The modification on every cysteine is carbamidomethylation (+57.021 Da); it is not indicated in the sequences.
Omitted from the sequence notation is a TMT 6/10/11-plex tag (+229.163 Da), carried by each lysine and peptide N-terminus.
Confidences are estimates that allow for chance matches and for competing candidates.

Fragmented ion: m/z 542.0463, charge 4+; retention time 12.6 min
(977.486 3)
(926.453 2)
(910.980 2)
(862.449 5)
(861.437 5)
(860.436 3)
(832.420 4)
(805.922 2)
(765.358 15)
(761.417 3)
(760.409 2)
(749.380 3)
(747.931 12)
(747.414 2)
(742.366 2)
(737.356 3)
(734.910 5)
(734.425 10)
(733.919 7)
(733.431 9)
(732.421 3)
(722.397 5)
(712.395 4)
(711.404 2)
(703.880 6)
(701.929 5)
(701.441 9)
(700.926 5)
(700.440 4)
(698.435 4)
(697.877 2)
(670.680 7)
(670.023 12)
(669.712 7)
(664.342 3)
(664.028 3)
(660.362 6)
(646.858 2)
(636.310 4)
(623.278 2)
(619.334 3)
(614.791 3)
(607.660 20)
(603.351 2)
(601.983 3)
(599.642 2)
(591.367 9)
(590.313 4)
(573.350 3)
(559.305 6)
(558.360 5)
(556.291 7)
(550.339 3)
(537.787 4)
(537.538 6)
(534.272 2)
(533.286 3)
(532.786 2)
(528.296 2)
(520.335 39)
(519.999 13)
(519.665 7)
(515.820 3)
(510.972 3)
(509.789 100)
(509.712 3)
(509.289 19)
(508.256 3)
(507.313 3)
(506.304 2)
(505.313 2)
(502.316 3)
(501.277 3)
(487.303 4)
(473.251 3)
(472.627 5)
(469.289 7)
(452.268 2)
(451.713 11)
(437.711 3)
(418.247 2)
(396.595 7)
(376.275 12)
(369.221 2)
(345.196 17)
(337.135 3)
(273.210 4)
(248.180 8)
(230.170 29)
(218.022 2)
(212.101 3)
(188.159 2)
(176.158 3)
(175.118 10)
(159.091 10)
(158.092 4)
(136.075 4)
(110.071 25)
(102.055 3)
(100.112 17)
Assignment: DPNWSNERPNKPPR 98%
Modifications: only the fixed ones
Molecular formula: C89[13C]8H151N27[15N]2O27
Monoisotopic mass: 2164.1543 Da
Bond coverage: 7 of 13
From protein: Protein CASC3 (CASC3, A0A8V0ZST0)
Position in protein: 231-244
Taxon: Gallus gallus
Fragment ions: {"175.12": "y(1)", "369.22": "y(3)", "469.29": "y(6)(2+)", "712.40": "y(10)(2+)", "862.45": "y(12)(2+)", "910.98": "y(13)(2+)", "607.66": "y(13)(3+)", "345.20": "b(1)", "556.29": "b(3)", "742.37": "b(4)", "614.79": "b(8)(2+)", "599.64": "b(11)(3+)", "664.34": "b(13)(3+)", "158.09": "y(1)-17", "603.35": "y(8)-17(2+)", "660.36": "y(9)-17(2+)", "703.88": "y(10)-17(2+)", "528.30": "a(3)", "537.54": "parent-18(4+)", "537.79": "parent-17(4+)", "102.06": "imm E", "159.09": "imm W", "230.17": "cleaved tag"}

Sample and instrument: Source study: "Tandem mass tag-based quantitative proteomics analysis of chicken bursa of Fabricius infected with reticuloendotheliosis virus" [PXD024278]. The sample comes from Gallus gallus. Experimental condition: strain: specific-pathogen-free chicken; material: bursa of Fabricius; fraction: 5. Protein digestion was performed with trypsin. Note that the data were acquired on Q Exactive Plus with HCD fragmentation.